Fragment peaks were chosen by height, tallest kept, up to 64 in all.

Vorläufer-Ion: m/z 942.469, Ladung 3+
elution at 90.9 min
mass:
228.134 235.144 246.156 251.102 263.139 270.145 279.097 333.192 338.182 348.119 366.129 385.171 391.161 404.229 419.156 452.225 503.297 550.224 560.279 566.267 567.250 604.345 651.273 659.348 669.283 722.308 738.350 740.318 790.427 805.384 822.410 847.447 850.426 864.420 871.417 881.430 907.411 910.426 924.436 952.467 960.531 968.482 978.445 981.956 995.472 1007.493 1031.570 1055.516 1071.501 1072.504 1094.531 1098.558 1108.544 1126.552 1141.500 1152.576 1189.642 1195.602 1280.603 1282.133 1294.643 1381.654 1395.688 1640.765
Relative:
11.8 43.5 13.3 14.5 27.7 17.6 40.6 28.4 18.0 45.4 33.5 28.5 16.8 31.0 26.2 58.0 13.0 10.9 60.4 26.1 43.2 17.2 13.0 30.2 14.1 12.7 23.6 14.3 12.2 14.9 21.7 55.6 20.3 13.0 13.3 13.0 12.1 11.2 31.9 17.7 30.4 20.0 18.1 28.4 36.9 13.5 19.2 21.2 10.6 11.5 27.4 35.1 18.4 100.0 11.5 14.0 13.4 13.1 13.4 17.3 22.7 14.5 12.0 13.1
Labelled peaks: {"a2": 235.144, "b2": 263.139, "PAT internal": 270.145, "y2": 333.192, "YDS-H2O internal": 348.119, "YDS internal": 366.129, "y3": 404.229, "y4": 503.297, "y5": 604.345, "b14-NH3^2": 738.350, "y6": 790.427, "y7": 847.447, "y17^2": 850.426, "b19-H2O^2": 924.436, "y8": 960.531, "b8": 968.482, "y9": 1031.570, "b9": 1055.516, "a10": 1098.558, "b10-H2O": 1108.544, "b10": 1126.552, "y11": 1189.642, "y25^2": 1282.133, "b12": 1294.643, "b13": 1395.688}
Peptide matches:
1) YVLTGRYDSAPATD[-18.0106]GSGTALGWTVAWK, 0.55
2) YVLTGRYDSAPATDGS[-18.0106]GTALGWTVAWK, 0.25
Positional isomers that this scan does not fully resolve.
From protein: Streptavidin (P22629)
Precursor neutral mass: 2824.385 Da

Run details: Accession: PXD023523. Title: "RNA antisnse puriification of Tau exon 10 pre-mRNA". Derived from Homo sapiens. Digestion was done with trypsin. Instrument and fragmentation method: Q Exactive HF, HCD.